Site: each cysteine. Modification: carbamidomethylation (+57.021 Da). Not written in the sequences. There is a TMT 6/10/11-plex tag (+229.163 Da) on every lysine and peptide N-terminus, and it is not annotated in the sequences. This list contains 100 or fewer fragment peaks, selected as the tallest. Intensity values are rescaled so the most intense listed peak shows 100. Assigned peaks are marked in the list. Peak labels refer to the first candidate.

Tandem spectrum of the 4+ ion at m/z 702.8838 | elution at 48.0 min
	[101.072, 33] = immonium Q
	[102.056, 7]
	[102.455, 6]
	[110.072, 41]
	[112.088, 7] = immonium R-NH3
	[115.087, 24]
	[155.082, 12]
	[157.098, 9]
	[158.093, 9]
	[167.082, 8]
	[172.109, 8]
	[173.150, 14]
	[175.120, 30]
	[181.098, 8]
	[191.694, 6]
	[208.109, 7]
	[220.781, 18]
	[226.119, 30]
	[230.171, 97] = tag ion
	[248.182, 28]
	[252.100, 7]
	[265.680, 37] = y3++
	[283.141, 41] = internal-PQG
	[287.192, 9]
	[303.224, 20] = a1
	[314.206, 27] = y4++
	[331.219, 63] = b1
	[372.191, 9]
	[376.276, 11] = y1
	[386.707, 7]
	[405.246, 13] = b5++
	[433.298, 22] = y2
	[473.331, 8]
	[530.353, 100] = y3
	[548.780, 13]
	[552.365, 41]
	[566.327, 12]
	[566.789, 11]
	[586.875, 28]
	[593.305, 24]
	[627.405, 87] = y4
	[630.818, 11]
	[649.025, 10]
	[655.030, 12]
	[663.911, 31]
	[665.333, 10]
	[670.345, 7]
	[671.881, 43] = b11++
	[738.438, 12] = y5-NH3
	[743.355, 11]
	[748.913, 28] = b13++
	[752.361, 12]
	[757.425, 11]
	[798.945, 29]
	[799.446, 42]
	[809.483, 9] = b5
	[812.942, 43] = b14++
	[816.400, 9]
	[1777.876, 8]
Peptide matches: {"TPPQRPPPQGGPGQPQGM(+15.99)QPPGK": "strong"}
PTMs: oxidation on M18 | Calculated monoisotopic mass: 2807.4907 Da | Backbone bonds with an ion: 9 of 22 | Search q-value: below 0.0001 | Measured neutral mass: 2807.506 Da

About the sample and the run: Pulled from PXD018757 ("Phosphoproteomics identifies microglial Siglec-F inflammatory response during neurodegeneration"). organism=Mus musculus. Conditions of this sample: method: TMT labelled, phosphopeptide enrichment, LC-MS/MS. The protease here was trypsin. Dissociation method: HCD.